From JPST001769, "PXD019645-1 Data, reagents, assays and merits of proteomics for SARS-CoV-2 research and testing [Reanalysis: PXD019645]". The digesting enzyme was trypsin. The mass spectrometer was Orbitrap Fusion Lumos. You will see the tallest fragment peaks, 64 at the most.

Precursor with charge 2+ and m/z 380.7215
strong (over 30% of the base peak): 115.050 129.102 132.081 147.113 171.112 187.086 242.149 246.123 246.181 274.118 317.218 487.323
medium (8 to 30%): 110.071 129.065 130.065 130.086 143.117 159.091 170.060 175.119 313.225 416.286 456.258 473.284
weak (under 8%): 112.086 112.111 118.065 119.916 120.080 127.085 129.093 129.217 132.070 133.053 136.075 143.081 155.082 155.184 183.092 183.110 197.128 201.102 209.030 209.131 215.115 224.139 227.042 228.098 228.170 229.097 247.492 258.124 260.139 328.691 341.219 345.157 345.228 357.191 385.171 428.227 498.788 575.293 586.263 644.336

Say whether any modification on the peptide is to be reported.
No modification to report.

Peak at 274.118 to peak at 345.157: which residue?
They sit 71.039 apart, and that matches alanine (A) (residue mass 71.037).

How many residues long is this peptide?
A total of 7 residues.

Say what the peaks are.
147.113 y1 +K, 246.181 y2 +V, 317.218 y3 +A, 416.286 y4 +V, 487.323 y5 +A, 274.118 b2 +SW, 345.157 b3 +A, 129.102 y1-18, 130.086 y1-17, 228.170 y2-18, 328.691 y6-17(2+), 246.123 a2, 242.149 int. AVA, 341.219 int. AVAV, 357.191 int. WAV, 428.227 int. WAVA, 159.091 imm W

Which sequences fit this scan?
#1 SWAVAVK: 0.98

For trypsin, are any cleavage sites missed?
Missed cleavages: none.

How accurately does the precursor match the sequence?
The theoretical m/z is 380.7212, which gives an error of +0.7 ppm.

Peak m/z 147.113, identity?
At m/z 147.113: y1, corresponding to the last residue (K), charge 1+.

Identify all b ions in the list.
b2 and b3.